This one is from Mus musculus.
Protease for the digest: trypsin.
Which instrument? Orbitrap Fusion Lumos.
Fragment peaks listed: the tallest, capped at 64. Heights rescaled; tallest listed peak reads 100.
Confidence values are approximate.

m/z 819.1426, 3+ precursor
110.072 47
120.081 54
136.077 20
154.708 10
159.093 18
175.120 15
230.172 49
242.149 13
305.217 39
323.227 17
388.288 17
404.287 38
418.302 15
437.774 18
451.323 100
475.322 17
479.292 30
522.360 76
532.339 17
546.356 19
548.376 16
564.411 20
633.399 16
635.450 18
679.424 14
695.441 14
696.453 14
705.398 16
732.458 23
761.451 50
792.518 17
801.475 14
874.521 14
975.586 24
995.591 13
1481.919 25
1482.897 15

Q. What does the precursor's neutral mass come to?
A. Mass (neutral) 2454.406 Da, computed as (m/z − 1.00728) × 3.

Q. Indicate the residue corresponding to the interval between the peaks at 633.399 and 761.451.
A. The gap amounts to 128.052; the matching residue is glutamine (Q) at residue mass 128.059.

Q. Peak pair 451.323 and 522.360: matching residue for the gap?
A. Observed difference: 71.037. Matching residue: alanine (A). Residue mass: 71.037.

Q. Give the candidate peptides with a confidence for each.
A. [TMTpro]-VAASQLTC[Carbamidomethyl]LGC[Carbamidomethyl]LELIAK[TMTpro], probability 0.99

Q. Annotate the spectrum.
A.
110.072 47 ?
120.081 54 ?
136.077 20 ?
154.708 10 ?
159.093 18 ?
175.120 15 ?
230.172 49 ?
242.149 13 ?
305.217 39 cleaved tag
323.227 17 ?
388.288 17 ?
404.287 38 b1
418.302 15 ?
437.774 18 ?
451.323 100 y1
475.322 17 b2
479.292 30 ?
522.360 76 y2
532.339 17 ?
546.356 19 b3
548.376 16 ?
564.411 20 ?
633.399 16 b4
635.450 18 y3
679.424 14 ?
695.441 14 ?
696.453 14 ?
705.398 16 ?
732.458 23 ?
761.451 50 b5
792.518 17 ?
801.475 14 ?
874.521 14 ?
975.586 24 b7
995.591 13 ?
1481.919 25 ?
1482.897 15 ?

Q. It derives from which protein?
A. UDP-N-acetylglucosamine--peptide N-acetylglucosaminyltransferase 110 kDa subunit (Ogt, Q8CGY8), residues 955 to 971.

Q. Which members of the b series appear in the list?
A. b1, b2, b3, b4, b5 and b7.

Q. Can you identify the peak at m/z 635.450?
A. Peak m/z 635.450 -> y3: the last 3 residues (IAK), charge 1+.

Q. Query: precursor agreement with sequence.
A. The computed m/z is 819.1351; the error is therefore +9.1 ppm.